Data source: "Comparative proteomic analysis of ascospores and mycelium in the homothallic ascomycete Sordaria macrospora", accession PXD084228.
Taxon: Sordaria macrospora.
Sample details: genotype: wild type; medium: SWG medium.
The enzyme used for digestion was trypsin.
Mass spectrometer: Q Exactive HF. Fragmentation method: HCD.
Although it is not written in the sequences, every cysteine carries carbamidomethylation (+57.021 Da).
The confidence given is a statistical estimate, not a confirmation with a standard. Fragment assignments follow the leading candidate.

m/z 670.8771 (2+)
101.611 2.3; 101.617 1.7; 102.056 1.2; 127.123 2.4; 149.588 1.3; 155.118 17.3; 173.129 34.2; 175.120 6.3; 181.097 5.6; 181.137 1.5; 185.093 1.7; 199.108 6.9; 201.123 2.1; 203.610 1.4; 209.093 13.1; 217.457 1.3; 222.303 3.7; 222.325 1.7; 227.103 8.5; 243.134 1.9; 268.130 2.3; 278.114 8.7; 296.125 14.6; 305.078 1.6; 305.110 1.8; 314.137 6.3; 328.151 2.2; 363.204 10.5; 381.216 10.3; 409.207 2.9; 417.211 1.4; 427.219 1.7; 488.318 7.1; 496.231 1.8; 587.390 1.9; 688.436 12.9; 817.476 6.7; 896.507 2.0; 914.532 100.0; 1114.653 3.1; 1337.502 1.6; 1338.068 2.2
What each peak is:
175.12 → y1 +R
488.32 → y4 +SIL
587.39 → y5 +V
688.44 → y6 +T
817.48 → y7 +E
914.53 → y8 +P
1114.65 → y10 +SI
227.10 → b2 +EP
314.14 → b3 +S
427.22 → b4 +I
896.51 → y8-H2O
209.09 → b2-H2O
296.13 → b3-H2O
409.21 → b4-H2O
102.06 → a1
199.11 → a2
173.13 → int(SI-CO)
185.09 → int(PS)
201.12 → int(SI)
328.15 → int(PET)
Call: EPSIPETVSILR, 99%
PTMs: none; Theoretical neutral mass: 1339.7347 Da; Precursor mass error: +3.7 ppm; Backbone bonds with an ion: 8 of 11; Neutral mass: 1339.740 Da